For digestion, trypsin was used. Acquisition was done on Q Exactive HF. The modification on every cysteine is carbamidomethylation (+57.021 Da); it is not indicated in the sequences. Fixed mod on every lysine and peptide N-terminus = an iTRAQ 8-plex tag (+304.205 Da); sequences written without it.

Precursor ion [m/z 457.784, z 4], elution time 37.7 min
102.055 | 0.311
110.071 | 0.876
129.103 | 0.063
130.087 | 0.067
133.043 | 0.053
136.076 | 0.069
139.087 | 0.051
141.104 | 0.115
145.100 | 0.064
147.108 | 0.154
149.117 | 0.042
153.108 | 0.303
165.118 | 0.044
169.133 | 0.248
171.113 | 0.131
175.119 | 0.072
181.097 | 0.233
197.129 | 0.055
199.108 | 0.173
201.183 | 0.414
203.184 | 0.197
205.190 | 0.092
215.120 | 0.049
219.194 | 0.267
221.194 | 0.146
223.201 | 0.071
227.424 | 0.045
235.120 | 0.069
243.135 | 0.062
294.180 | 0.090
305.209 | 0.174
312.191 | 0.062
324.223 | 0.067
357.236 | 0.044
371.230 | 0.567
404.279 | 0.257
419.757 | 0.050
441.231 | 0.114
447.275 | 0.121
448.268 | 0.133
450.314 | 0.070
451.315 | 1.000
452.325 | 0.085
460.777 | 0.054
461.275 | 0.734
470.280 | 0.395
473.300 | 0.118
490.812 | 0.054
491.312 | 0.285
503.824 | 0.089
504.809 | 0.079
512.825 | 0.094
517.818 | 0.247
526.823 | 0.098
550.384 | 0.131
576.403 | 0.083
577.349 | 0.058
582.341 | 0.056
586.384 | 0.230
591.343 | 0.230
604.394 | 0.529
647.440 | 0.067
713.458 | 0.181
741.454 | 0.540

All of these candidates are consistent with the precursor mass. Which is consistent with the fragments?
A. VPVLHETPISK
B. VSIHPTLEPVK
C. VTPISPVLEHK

B, that is, VSIHPTLEPVK.

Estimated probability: 0.99
Peak assignments:
- 451.315: y1
- 550.384: y2
- 647.440: y3
- 324.223: y3²⁺
- 404.279: b1
- 491.312: b2
- 604.394: b3
- 741.454: b4
- 371.230: b4²⁺
- 419.757: b5²⁺
- 470.280: b6²⁺
- 526.823: b7²⁺
- 591.343: b8²⁺
- 473.300: b2-H2O
- 586.384: b3-H2O
- 461.275: b6-H2O²⁺
- 517.818: b7-H2O²⁺
- 582.341: b8-H2O²⁺
- 576.403: a3
- 713.458: a4
- 169.133: internal-PV-CO
- 171.113: internal-PT-CO
- 181.097: internal-PT-H2O
- 197.129: internal-PV
- 199.108: internal-PT
- 235.120: internal-HP
- 243.135: internal-LE
- 294.180: internal-PTL-H2O
- 312.191: internal-PTL
- 441.231: internal-PTLE
- 102.055: immonium E
- 110.071: immonium H
- 305.209: intact tag